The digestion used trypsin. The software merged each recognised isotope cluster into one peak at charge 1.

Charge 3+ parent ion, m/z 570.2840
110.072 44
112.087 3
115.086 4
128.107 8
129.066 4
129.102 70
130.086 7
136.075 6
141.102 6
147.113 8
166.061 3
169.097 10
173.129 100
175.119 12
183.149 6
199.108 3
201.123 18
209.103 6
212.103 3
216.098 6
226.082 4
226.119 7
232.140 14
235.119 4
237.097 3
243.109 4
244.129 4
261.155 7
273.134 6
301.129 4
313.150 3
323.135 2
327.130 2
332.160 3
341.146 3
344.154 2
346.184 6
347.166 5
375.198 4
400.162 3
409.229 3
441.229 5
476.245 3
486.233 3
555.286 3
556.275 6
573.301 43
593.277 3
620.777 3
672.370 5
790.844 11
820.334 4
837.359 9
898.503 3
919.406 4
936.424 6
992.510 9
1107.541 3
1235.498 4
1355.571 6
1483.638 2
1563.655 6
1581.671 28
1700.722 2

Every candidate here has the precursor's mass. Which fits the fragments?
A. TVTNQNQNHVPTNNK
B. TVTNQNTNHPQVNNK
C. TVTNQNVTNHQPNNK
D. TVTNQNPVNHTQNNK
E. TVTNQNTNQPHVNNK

A

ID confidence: firm, 99%
Labelled peaks: a2 (173.129), y1-H2O (129.102), immonium H (110.072), y5 (573.301), b2 (201.123), y1 (147.113), y1-NH3 (130.086), y2 (261.155), int TN (216.098), y5-NH3 (556.275), y6 (672.370), int NQ (243.109), y2-NH3 (244.129), y3 (375.198), y4 (476.245), y5-H2O (555.286), int PT (199.108), int PTN (313.150), int TNQ (344.154)